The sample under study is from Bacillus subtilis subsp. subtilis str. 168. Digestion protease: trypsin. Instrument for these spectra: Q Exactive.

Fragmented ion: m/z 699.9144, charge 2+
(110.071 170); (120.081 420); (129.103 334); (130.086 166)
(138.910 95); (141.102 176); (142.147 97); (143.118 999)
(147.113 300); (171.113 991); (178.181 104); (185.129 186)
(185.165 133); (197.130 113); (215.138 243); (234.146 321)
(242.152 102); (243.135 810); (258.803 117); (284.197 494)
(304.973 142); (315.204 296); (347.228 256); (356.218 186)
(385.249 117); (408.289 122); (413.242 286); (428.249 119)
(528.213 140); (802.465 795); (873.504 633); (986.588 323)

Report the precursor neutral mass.
The calculation (m/z − 1.00728) × 2 returns 1397.814 Da.

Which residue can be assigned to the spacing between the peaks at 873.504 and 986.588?
The peaks are 113.084 apart, matching leucine or isoleucine (L/I) with residue mass 113.084.

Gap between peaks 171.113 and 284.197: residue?
Observed difference: 113.084. Matching residue: leucine or isoleucine (L/I). Residue mass: 113.084.

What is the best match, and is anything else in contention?
AVLELAGVADILSK
Estimated probability: 99%

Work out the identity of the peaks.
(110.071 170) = ?; (120.081 420) = ?; (129.103 334) = y1-H2O; (130.086 166) = y1-NH3
(138.910 95) = ?; (141.102 176) = ?; (142.147 97) = ?; (143.118 999) = a2
(147.113 300) = y1; (171.113 991) = b2; (178.181 104) = ?; (185.129 186) = internal-LA
(185.165 133) = ?; (197.130 113) = ?; (215.138 243) = internal-LE-CO; (234.146 321) = y2
(242.152 102) = internal-LAG; (243.135 810) = internal-LE; (258.803 117) = ?; (284.197 494) = b3
(304.973 142) = ?; (315.204 296) = ?; (347.228 256) = y3; (356.218 186) = internal-LEL
(385.249 117) = ?; (408.289 122) = ?; (413.242 286) = b4; (428.249 119) = y9-H2O(2+)
(528.213 140) = ?; (802.465 795) = y8; (873.504 633) = y9; (986.588 323) = y10

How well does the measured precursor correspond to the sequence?
Using the theoretical m/z of 699.9138, one obtains an error of +0.9 ppm.

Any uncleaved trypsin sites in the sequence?
Missed sites: 0.